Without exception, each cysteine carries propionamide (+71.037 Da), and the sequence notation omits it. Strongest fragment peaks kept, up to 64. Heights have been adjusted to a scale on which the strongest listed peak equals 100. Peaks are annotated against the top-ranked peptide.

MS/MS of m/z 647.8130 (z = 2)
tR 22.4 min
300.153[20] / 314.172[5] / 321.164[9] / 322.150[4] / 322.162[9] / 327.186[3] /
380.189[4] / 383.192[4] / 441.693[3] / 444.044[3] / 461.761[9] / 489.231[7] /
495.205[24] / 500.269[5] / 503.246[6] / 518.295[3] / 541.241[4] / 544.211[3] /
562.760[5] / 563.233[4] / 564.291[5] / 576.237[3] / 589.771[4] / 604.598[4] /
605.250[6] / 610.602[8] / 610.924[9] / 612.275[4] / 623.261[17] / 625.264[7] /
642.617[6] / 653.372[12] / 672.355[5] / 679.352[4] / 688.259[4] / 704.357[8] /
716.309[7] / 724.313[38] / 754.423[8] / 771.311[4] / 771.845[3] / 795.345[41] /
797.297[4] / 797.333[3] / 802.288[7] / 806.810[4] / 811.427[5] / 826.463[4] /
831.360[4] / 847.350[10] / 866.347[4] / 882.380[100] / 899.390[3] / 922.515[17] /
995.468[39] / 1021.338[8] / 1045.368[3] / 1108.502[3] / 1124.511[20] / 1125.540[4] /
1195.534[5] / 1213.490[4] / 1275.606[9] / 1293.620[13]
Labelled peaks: 300.15 [b3], 314.17 [AEL internal], 321.16 [y2], 441.69 [y7^2+], 489.23 [y8-H2O^2+], 495.21 [y3], 500.27 [b5], 562.76 [y9^2+], 589.77 [y10-NH3^2+], 605.25 [y4-H2O], 623.26 [y4], 672.36 [b7], 724.31 [y5], 795.35 [y6], 882.38 [y7], 995.47 [y8], 1124.51 [y9], 1195.53 [y10]
Leading candidate: VAELSATQCCK - 99%
Modifications: only the fixed ones
Precursor error: +4.4 ppm
Explained intensity: 57%
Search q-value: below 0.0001
Precursor neutral mass: 1293.611 Da

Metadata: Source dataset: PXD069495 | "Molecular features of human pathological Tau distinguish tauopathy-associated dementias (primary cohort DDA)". Origin (species): Homo sapiens. Experimental condition: material: cerebral cortex; clinical group: chronic traumatic encephalopathy; extract: sarkosyl-insoluble fraction. Proteolytic enzyme: trypsin. Instrument = timsTOF Pro.